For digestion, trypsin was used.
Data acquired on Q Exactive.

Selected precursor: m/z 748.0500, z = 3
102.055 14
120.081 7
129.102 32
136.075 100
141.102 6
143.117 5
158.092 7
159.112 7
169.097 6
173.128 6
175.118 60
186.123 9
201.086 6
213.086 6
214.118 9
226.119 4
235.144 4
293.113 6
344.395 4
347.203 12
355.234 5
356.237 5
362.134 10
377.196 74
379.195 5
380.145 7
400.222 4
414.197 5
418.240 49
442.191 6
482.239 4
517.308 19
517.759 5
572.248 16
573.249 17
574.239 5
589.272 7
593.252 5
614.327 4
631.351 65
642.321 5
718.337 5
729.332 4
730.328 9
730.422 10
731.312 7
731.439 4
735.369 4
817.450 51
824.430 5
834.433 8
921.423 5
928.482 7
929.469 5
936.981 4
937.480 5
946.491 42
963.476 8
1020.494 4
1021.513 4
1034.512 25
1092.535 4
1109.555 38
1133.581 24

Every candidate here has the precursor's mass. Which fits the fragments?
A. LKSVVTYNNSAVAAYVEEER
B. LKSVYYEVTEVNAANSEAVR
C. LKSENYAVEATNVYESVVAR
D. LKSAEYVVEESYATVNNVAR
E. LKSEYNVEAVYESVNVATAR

E, LKSEYNVEAVYESVNVATAR. Counting the matched b and y ions gives 2 for A, 2 for B, 4 for C, 3 for D and 16 for E.

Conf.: 0.98
Peak annotations: 175.118 y1 +R, 347.203 y3 +TA, 418.240 y4 +A, 517.308 y5 +V, 631.351 y6 +N, 730.422 y7 +V, 817.450 y8 +S, 946.491 y9 +E, 1109.555 y10 +Y, 735.369 b6, 834.433 b7 +V, 963.476 b8 +E, 482.239 b8²⁺, 1034.512 b9 +A, 517.759 b9²⁺, 1133.581 b10 +V, 158.092 y1-NH3, 614.327 y6-NH3, 400.222 y8-H2O²⁺, 928.482 y9-H2O, 929.469 y9-NH3, 1092.535 y10-NH3, 718.337 b6-NH3, 186.123 NV-CO internal, 201.086 EA internal, 214.118 NV internal, 293.113 EY internal, 362.134 SEY-H2O internal, 380.145 SEY internal, 414.197 NVEA internal, 102.055 imm. E, 136.075 imm. Y